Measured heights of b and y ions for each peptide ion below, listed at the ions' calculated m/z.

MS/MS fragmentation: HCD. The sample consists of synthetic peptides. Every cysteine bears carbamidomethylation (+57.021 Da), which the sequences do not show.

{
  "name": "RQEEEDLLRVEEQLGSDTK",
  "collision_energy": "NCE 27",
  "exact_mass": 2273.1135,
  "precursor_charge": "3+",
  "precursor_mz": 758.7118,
  "mz_array": [147.113, 248.160, 363.187, 414.210, 450.219, 507.241, 507.249, 543.252, 585.299, 620.325, 672.295, 687.865, 699.355, 744.407, 748.384, 763.876, 787.322, 801.920, 827.905, 866.442, 877.426, 884.447, 900.406, 912.958, 930.963, 956.474, 995.484, 1006.469, 1013.490, 1013.987, 1059.513, 1064.511, 1105.537],
  "intensity_array": [18, 89, 5, 3, 4, 7, 7, 4, 4, 5, 5, 2, 10, 46, 4, 12, 30, 5, 11, 3, 3, 9, 2, 6, 2, 6, 2, 3, 2, 100, 3, 13, 3],
  "label": ["y1", "y2", "y3", "b3", "y4", "y5", "b8^2", "b4", "b9^2", "y6", "b5", "y12^2", "b11^2", "y13^2", "y7", "b12^2", "b6", "y14^2", "b13^2", "y15^2", "y8", "b14^2", "b7", "b15^2", "y16^2", "b16^2", "y17^2", "y9", "b8", "b17^2", "y18^2", "b18^2", "y10"]
}

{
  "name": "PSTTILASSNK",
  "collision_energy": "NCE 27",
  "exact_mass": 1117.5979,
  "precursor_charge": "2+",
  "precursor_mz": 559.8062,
  "mz_array": [147.113, 185.092, 286.140, 348.188, 387.187, 435.220, 500.271, 506.257, 613.356, 619.341, 732.425, 833.473, 934.520, 1021.552],
  "intensity_array": [27, 63, 14, 8, 21, 24, 26, 57, 14, 100, 37, 41, 66, 69],
  "label": ["y1", "b2", "b3", "y3", "b4", "y4", "b5", "y5", "b6", "y6", "y7", "y8", "y9", "y10"]
}

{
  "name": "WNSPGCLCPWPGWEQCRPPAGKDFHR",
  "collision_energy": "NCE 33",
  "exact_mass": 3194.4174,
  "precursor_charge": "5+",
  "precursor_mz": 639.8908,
  "mz_array": [175.119, 301.130, 312.178, 388.162, 459.246, 512.770, 533.260, 542.236, 574.273, 590.820, 595.286, 646.644, 670.836, 702.266, 708.671, 734.865, 741.022, 759.390, 799.386, 815.350, 892.426, 920.937, 969.463, 975.381, 1024.532, 1062.503],
  "intensity_array": [21, 7, 2, 6, 22, 7, 5, 3, 5, 5, 5, 100, 12, 12, 10, 20, 3, 4, 27, 9, 19, 35, 95, 5, 8, 3],
  "label": ["y1", "b2", "y2", "b3", "y3", "y9^2", "y13^3", "b5", "y4", "y10^2", "y14^3", "y16^3", "y11^2", "b6", "y17^3", "y12^2", "y18^3", "y6", "y13^2", "b7", "y14^2", "y15^2", "y16^2", "b8", "y9", "y17^2"]
}

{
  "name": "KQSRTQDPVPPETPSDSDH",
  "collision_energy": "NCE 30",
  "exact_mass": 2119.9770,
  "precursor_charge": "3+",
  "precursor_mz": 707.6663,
  "mz_array": [156.077, 257.161, 271.104, 329.127, 358.136, 365.204, 379.651, 422.717, 471.244, 473.163, 492.699, 520.778, 541.225, 560.195, 569.304, 617.831, 657.247, 682.352, 729.400, 732.876, 758.295, 844.427, 882.432, 887.338, 932.919, 941.480, 983.461, 984.391, 996.948, 1040.548, 1081.443, 1277.564],
  "intensity_array": [7, 1, 1, 1, 2, 1, 1, 11, 8, 1, 8, 24, 100, 1, 5, 1, 5, 1, 1, 1, 2, 8, 1, 1, 1, 1, 1, 7, 1, 26, 14, 1],
  "label": ["y1", "b2", "y2", "y6^2", "y3", "b6^2", "y7^2", "b7^2", "b8^2", "y4", "y9^2", "b9^2", "y10^2", "y5", "b10^2", "b11^2", "y6", "b12^2", "b6", "b13^2", "y7", "b7", "b16^2", "y8", "y17^2", "b8", "b18^2", "y9", "y18^2", "b9", "y10", "y12"]
}

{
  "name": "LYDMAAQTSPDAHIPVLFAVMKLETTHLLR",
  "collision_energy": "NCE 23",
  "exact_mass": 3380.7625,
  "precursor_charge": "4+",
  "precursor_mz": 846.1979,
  "mz_array": [175.119, 277.155, 288.203, 392.182, 523.222, 594.259, 665.296, 730.426, 757.851, 793.355, 801.119, 830.130, 838.436, 863.812, 869.484, 894.403, 906.498, 930.177, 934.545, 953.857, 997.537, 1035.879, 1090.233, 1201.175],
  "intensity_array": [7, 67, 4, 80, 18, 39, 19, 5, 14, 15, 33, 41, 20, 49, 6, 12, 44, 100, 46, 69, 36, 98, 10, 9],
  "label": ["y1", "b2", "y2", "b3", "b4", "b5", "b6", "y19^3", "b14^2", "b7", "y21^3", "y22^3", "b23^3", "y23^3", "y7", "b8", "y24^3", "y25^3", "y16^2", "y26^3", "y27^3", "y28^3", "y29^3", "y21^2"]
}

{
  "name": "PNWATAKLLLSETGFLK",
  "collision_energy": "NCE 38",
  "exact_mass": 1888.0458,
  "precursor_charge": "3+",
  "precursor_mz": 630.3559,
  "mz_array": [147.113, 204.136, 212.103, 260.197, 398.182, 407.265, 464.287, 469.219, 498.287, 565.334, 570.267, 641.304, 694.377, 769.399, 781.409, 839.482, 882.483, 894.493, 995.567, 1007.577, 1120.661, 1420.841],
  "intensity_array": [53, 11, 100, 32, 22, 11, 20, 14, 5, 33, 6, 8, 21, 13, 77, 5, 11, 57, 5, 34, 25, 7],
  "label": ["y1", "y3^2", "b2", "y2", "b3", "y3", "y4", "b4", "b9^2", "y5", "b5", "b6", "y6", "b7", "y7", "y15^2", "b8", "y8", "b9", "y9", "y10", "y13"]
}

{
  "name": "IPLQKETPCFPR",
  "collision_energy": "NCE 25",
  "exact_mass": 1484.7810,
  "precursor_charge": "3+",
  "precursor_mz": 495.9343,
  "mz_array": [175.119, 211.144, 272.172, 324.228, 338.665, 355.216, 389.189, 405.740, 419.240, 452.287, 454.266, 517.758, 534.281, 579.271, 580.382, 581.787, 607.816, 638.329, 676.324, 686.856, 709.424, 777.371, 810.472, 906.414, 1034.509, 1162.567],
  "intensity_array": [1, 11, 3, 1, 21, 1, 2, 4, 4, 1, 1, 7, 1, 4, 1, 14, 1, 41, 18, 100, 1, 5, 3, 5, 4, 1],
  "label": ["y1", "b2", "y2", "b3", "y5^2", "b6^2", "y6^2", "b7^2", "y3", "b4", "b8^2", "y8^2", "b9^2", "y4", "b5", "y9^2", "b10^2", "y10^2", "y5", "y11^2", "b6", "y6", "b7", "y7", "y8", "y9"]
}

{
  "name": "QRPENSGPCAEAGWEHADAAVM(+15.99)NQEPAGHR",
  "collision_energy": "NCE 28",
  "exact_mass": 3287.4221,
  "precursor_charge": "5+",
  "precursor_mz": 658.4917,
  "mz_array": [175.119, 269.148, 285.167, 313.156, 356.672, 369.199, 385.183, 433.709, 440.236, 511.262, 513.725, 528.238, 537.289, 549.243, 577.772, 625.305, 645.624, 666.332, 688.310, 706.323, 712.337, 731.324, 741.841, 755.003, 769.359, 794.390, 808.347, 810.371, 840.698, 866.411, 908.433, 996.916, 1026.442, 1031.961, 1032.435, 1055.469, 1067.953, 1097.479, 1117.488],
  "intensity_array": [12, 18, 15, 4, 3, 7, 9, 9, 7, 7, 4, 4, 100, 3, 3, 13, 2, 24, 5, 6, 13, 5, 3, 5, 41, 9, 5, 6, 3, 4, 13, 4, 3, 4, 5, 6, 4, 3, 3],
  "label": ["y1", "y5^2", "b2", "b5^2", "b6^2", "y3", "b7^2", "b8^2", "y4", "b4", "b9^2", "y9^2", "y5", "b10^2", "y10^2", "b5", "y17^3", "y6", "y19^3", "y13^2", "b6", "y20^3", "y14^2", "y21^3", "b7", "y7", "y22^3", "y15^2", "y23^3", "b8", "y8", "b18^2", "b9", "y19^2", "b19^2", "y9", "b20^2", "b10", "b21^2"]
}

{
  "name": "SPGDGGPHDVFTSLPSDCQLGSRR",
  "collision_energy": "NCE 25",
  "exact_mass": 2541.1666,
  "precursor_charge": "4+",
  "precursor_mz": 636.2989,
  "mz_array": [175.119, 185.092, 242.114, 353.151, 357.140, 392.524, 410.665, 430.219, 438.727, 460.199, 471.183, 492.912, 496.241, 533.733, 539.757, 584.257, 588.283, 627.773, 644.825, 684.315, 688.341, 691.337, 705.295, 710.345, 729.352, 738.865, 767.694, 776.357, 786.701, 812.399, 819.052, 833.871, 861.933, 876.447, 919.447, 1066.459, 1093.524, 1167.506, 1254.539, 1367.623],
  "intensity_array": [2, 18, 4, 8, 8, 11, 26, 2, 14, 27, 1, 1, 1, 12, 2, 9, 97, 9, 12, 4, 32, 3, 2, 3, 23, 46, 12, 1, 100, 47, 11, 1, 11, 1, 12, 2, 1, 1, 1, 1],
  "label": ["y1", "b2", "b3", "b8^2", "b4", "y10^3", "b9^2", "y11^3", "y7^2", "b10^2", "b6", "y13^3", "y8^2", "b11^2", "y9^2", "b12^2", "y10^2", "b13^2", "y11^2", "b14^2", "y12^2", "y18^3", "b8", "y19^3", "y20^3", "y13^2", "y21^3", "b16^2", "y22^3", "y14^2", "y23^3", "b17^2", "y15^2", "y7", "y16^2", "b11", "y20^2", "b12", "b13", "b14"]
}